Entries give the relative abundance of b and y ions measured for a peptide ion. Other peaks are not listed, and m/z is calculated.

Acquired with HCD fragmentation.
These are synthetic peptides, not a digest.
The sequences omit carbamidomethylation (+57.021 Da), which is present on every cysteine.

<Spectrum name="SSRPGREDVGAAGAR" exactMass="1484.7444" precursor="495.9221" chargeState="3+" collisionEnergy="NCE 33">
<MZ>175.071 175.119 187.611 223.130 246.156 251.640 301.174 303.178 321.178 331.172 374.215 385.699 423.209 443.212 445.252 485.247 492.746 501.260 502.273 521.257 529.771 556.776 578.297 592.294 601.342 620.805 656.324 716.369 845.411</MZ>
<i>6 20 1 1 1 1 1 8 8 15 13 4 1 100 8 3 4 1 42 3 4 7 82 8 43 26 18 5 3</i>
<ion>"b2" "y1" "y4++" "y5++" "y2" "y6++" "y7++" "y3" "b6++" "b3" "y4" "b7++" "y9++" "b8++" "y5" "b5" "b9++" "y10++" "y6" "b10++" "y11++" "b11++" "y12++" "b12++" "y7" "b13++" "b14++" "y8" "y9"</ion>
</Spectrum>

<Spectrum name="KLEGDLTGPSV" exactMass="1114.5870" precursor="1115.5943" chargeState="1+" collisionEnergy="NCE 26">
<MZ>302.171 359.193 371.229 460.240 543.277 573.324 656.361 745.373 757.409 814.430 874.415 911.483 987.499 998.515</MZ>
<i>9 10 4 8 30 14 58 16 100 77 11 7 17 29</i>
<ion>"y3" "y4" "b3" "y5" "b5" "y6" "b6" "y8" "b7" "b8" "y9" "b9" "y10" "b10"</ion>
</Spectrum>

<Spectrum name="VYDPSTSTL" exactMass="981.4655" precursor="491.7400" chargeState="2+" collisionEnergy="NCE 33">
<MZ>132.102 233.150 263.139 378.166 508.261 562.251 663.298</MZ>
<i>100 45 18 23 16 6 6</i>
<ion>"y1" "y2" "b2" "b3" "y5" "b5" "b6"</ion>
</Spectrum>

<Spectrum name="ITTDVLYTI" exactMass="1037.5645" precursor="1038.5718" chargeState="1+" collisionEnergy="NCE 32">
<MZ>215.139 233.150 431.214 530.282 643.366</MZ>
<i>43 18 99 100 18</i>
<ion>"b2" "y2" "b4" "b5" "b6"</ion>
</Spectrum>

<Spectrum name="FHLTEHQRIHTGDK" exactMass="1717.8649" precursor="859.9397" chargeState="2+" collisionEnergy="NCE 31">
<MZ>147.113 285.135 319.161 398.219 420.209 499.266 557.268 628.309 650.339 661.334 670.352 700.863 717.876 729.373 765.368 786.406 786.887 826.453 893.426 954.512 1049.528 1091.570 1162.612 1220.613 1299.671 1321.661 1434.745</MZ>
<i>3 79 8 41 27 5 20 13 11 18 5 6 40 11 11 29 100 15 5 11 8 30 15 12 19 43 30</i>
<ion>"y1" "b2" "y3" "b3" "y4" "b4" "y5" "b5" "b10++" "y11++" "y6" "b11++" "y12++" "b12++" "b6" "y13++" "b13++" "y7" "b7" "y8" "b8" "y9" "b9" "y10" "b10" "y11" "y12"</ion>
</Spectrum>

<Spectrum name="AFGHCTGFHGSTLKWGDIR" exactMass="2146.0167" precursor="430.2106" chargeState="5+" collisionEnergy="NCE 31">
<MZ>175.119 219.113 288.203 323.669 387.716 403.230 413.193 423.895 460.251 494.782 566.809 573.224 578.951 635.339 646.331 737.383 774.426 787.907 887.510 1132.611</MZ>
<i>12 4 100 1 2 4 1 1 31 1 5 1 1 4 47 2 7 1 1 2</i>
<ion>"y1" "b2" "y2" "y5++" "y6++" "y3" "b4" "y11+++" "y4" "y8++" "y10++" "b5" "y15+++" "y11++" "y5" "y13++" "y6" "y14++" "y7" "y10"</ion>
</Spectrum>

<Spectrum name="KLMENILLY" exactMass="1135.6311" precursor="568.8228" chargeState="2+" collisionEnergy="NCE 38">
<MZ>182.081 242.186 295.165 308.660 373.227 502.269 616.312 729.396 842.480 955.565</MZ>
<i>86 4 34 1 8 10 41 100 37 5</i>
<ion>"y1" "b2" "y2" "b5++" "b3" "b4" "b5" "b6" "b7" "b8"</ion>
</Spectrum>

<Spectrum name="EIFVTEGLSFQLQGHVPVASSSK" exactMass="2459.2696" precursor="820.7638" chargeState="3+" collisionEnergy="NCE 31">
<MZ>147.113 234.145 243.134 321.177 338.187 390.202 408.209 479.246 489.271 578.314 605.333 669.362 675.367 742.896 774.436 786.412 842.954 871.465 911.495 968.516 986.510 1036.045 1070.557 1096.575 1109.579 1209.659 1337.717</MZ>
<i>12 10 57 14 3 34 23 19 6 4 7 4 100 10 14 22 5 20 9 32 19 3 3 13 4 13 5</i>
<ion>"y1" "y2" "b2" "y3" "y7++" "b3" "y4" "y5" "b4" "y6" "y12++" "y13++" "y7" "y14++" "y8" "y15++" "y16++" "y17++" "y9" "y10" "y19++" "y20++" "b20++" "y11" "y21++" "y12" "y13"</ion>
</Spectrum>

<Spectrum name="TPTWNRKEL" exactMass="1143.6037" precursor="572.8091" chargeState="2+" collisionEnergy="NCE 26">
<MZ>132.102 199.108 300.155 389.239 423.235 442.741 473.759 486.235 507.262 522.285 545.341 659.383 756.379 845.463 884.474 946.510 1043.563</MZ>
<i>2 17 7 3 3 14 57 2 64 100 5 20 3 29 9 47 5</i>
<ion>"y1" "b2" "b3" "y3" "y6++" "b7++" "y7++" "b4" "b8++" "y8++" "y4" "y5" "b6" "y6" "b7" "y7" "y8"</ion>
</Spectrum>

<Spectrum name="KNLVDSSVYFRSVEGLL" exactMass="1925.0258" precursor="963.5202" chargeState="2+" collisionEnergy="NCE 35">
<MZ>132.102 243.145 245.186 356.229 455.298 570.325 655.349 657.357 698.865 744.389 748.399 773.452 812.920 841.431 842.451 843.457 897.973 899.473 920.520 1006.520 1083.583 1182.652 1269.684 1356.716 1471.743 1570.811 1683.895</MZ>
<i>10 77 11 99 64 52 5 9 6 12 8 28 20 19 7 10 13 4 42 7 85 39 47 100 77 22 5</i>
<ion>"y1" "b2" "y2" "b3" "b4" "b5" "b11++" "b6" "b12++" "b7" "b13++" "y7" "b14++" "b15++" "y15++" "b8" "b16++" "y16++" "y8" "b9" "y9" "y10" "y11" "y12" "y13" "y14" "y15"</ion>
</Spectrum>

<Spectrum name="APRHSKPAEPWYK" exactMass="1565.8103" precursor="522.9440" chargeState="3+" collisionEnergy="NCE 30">
<MZ>147.113 169.097 310.176 325.198 339.196 387.722 423.241 445.724 462.257 487.762 496.255 509.771 536.288 549.289 593.308 629.328 677.384 710.860 722.351 748.394 793.388 890.441</MZ>
<i>28 12 15 8 74 11 6 100 15 21 4 5 3 21 38 22 71 12 10 4 16 59</i>
<ion>"y1" "b2" "y2" "b3" "b6++" "b7++" "b8++" "y7++" "b4" "b9++" "y3" "y8++" "b10++" "b5" "y4" "b11++" "b6" "b12++" "y5" "y12++" "y6" "y7"</ion>
</Spectrum>

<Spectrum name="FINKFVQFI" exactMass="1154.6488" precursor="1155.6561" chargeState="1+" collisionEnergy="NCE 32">
<MZ>261.160 375.203 407.229 503.298 650.366 653.366 749.434 781.461 877.493 895.504 1024.562</MZ>
<i>24 53 4 46 100 4 64 11 20 9 20</i>
<ion>"b2" "b3" "y3" "b4" "b5" "y5" "b6" "y6" "b7" "y7" "b8"</ion>
</Spectrum>